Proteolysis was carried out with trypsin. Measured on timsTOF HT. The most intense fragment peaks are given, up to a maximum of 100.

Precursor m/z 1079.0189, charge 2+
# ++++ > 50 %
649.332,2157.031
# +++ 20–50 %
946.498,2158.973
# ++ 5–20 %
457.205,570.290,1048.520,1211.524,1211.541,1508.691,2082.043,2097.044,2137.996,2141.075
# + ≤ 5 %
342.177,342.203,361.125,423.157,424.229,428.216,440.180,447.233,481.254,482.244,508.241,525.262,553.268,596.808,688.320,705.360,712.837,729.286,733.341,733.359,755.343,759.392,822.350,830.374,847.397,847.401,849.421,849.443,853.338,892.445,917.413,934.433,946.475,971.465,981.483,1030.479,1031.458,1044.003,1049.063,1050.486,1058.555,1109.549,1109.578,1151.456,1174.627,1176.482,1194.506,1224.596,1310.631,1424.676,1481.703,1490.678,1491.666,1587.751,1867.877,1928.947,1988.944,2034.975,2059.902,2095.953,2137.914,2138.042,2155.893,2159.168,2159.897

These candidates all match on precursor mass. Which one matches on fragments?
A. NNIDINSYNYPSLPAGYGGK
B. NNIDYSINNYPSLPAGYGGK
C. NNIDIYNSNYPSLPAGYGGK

C

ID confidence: confident, 99%
Fragment ions:
2157.031 → precursor
649.332 → y7
946.498 → y10
1211.541 → b10
570.290 → b5
457.205 → b4
1508.691 → b13
553.268 → b5-NH3
1194.506 → b10-NH3
440.180 → b4-NH3
1424.676 → y14
1030.479 → b9-H2O
1928.947 → y18
733.359 → b6
849.443 → y9
1109.549 → y11
917.413 → b8-NH3
934.433 → b8
847.397 → b7
1031.458 → b9-NH3
1587.751 → y15
705.360 → a6
830.374 → b7-NH3
1310.631 → y13
342.177 → b3
712.837 → y14^2+
1491.666 → b13-NH3
342.203 → internal-IDI
1490.678 → b13-H2O